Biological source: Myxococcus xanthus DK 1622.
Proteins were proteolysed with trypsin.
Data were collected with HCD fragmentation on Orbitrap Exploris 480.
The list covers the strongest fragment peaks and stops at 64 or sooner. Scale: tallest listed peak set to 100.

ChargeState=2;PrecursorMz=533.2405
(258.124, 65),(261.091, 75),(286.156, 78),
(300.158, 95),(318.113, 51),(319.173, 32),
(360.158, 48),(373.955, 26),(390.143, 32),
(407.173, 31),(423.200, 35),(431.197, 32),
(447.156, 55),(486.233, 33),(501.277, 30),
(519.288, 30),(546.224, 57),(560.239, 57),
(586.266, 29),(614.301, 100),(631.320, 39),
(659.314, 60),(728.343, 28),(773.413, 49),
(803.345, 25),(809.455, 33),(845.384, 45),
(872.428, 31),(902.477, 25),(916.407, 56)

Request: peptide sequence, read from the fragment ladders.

Precursor m/z 533.2405, charge 2+, neutral mass 1064.466 Da.

b fragments, read from the N-terminus, starting with one proton (1.007):
b ion 300.158: +299.151 = possibly L/I + W
b ion 431.197: +131.039 = M
b ion 560.239: +129.042 = E
b ion 659.314: +99.075 = V
b ion 845.384: +186.070 = W
b ion 916.407: +71.023 = A
Subtracting water and the last b ion from MH+: 131.06 = M

So far the sequence reads <gap 299.151>MEVWAM, with masses in place of the unread parts.

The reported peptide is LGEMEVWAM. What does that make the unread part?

299.151: LGE, 299.148 by calculation
Whole peptide: calculated 1064.467 Da, measured 1064.466.

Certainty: near certain, 99%
Marked peaks: 300.158 b3+, 318.113 internal GEM, 360.158 internal MEV, 407.173 y3+, 431.197 b4+, 447.156 internal GEME, 486.233 internal EVWA, 560.239 b5+, 659.314 b6+, 845.384 b7+, 916.407 b8+